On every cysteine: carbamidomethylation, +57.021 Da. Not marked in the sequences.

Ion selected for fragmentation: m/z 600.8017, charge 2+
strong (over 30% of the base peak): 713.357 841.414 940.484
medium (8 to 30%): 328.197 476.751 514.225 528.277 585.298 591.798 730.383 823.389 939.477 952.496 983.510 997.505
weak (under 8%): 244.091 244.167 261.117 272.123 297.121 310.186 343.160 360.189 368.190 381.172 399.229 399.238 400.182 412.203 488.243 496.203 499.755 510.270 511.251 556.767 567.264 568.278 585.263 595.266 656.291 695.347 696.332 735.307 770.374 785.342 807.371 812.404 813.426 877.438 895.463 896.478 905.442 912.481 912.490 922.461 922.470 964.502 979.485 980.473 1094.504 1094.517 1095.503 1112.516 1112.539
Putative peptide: KAQAEGQQVGNA (prob. 99%)
Formula: C48H81N17O19; Calculated monoisotopic mass: 1199.5895 Da; Precursor error: -0.5 ppm; Bonds covered: 8 of 11; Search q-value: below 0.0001
Ion assignments: y3-NH3 at 244.091, y3 at 261.117, b3-H2O at 310.186, b3 at 328.197, y4-NH3 at 343.160, y4 at 360.189, b4 at 399.238, int AQAE at 400.182, b8-H2O^2 at 412.203, y5 at 488.243, b5-H2O at 510.270, b5-NH3 at 511.251, b5 at 528.277, b6-NH3 at 568.278, b6 at 585.298, precursor-H2O^2 at 591.798, b7-H2O at 695.347, b7-NH3 at 696.332, b7 at 713.357, y8-NH3 at 785.342, b8 at 841.414, a9 at 912.490, b9-H2O at 922.470, b9 at 940.484, b10-H2O at 979.485, b10-NH3 at 980.473, b10 at 997.505, b11-NH3 at 1094.517

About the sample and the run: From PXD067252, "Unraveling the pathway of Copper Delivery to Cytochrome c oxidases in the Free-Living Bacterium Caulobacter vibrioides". The sample derives from Caulobacter vibrioides NA1000. Experimental condition: strain: NA1000; material: whole cells. The enzyme used for digestion was trypsin. Instrument of acquisition: timsTOF Pro.